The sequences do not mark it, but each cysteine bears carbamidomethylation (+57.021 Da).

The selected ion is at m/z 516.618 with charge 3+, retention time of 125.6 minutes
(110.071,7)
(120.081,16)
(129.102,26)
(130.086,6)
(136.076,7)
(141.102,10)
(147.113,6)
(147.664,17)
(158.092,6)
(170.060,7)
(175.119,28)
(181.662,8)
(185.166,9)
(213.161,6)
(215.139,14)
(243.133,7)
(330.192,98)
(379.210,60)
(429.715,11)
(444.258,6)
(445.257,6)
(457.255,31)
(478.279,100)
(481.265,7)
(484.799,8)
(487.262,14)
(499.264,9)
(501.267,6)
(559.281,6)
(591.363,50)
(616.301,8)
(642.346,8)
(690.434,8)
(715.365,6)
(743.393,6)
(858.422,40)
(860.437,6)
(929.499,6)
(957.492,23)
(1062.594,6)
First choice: LEDKGVTDVIVGFR
Confidence: very high, 99%
Molecular formula: C69H114N18O22
Monoisotopic mass: 1546.8355 Da
Share of listed intensity explained: 57%
Bond coverage: 9 of 13
From protein: Uncharacterized protein Rv0940c (Rv0940c, P9WKP1)
Marked peaks: 175.12 [y_1 +R]; 379.21 [y_3 +GF]; 478.28 [y_4 +V]; 591.36 [y_5 +I]; 690.43 [y_6 +V]; 1062.59 [y_10]; 243.13 [b_2 +LE]; 642.35 [b_6]; 743.39 [b_7 +T]; 858.42 [b_8 +D]; 429.72 [b_8++]; 957.49 [b_9 +V]; 158.09 [y_1-NH3]; 215.14 [a_2]; 929.50 [a_9]; 185.17 [internal VI-CO]; 213.16 [internal VI]; 120.08 [Imm-F]

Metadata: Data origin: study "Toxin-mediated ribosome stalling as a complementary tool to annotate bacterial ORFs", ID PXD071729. The sample material stems from Mycobacterium tuberculosis H37Rv. Digest: trypsin. Instrument | Orbitrap Eclipse.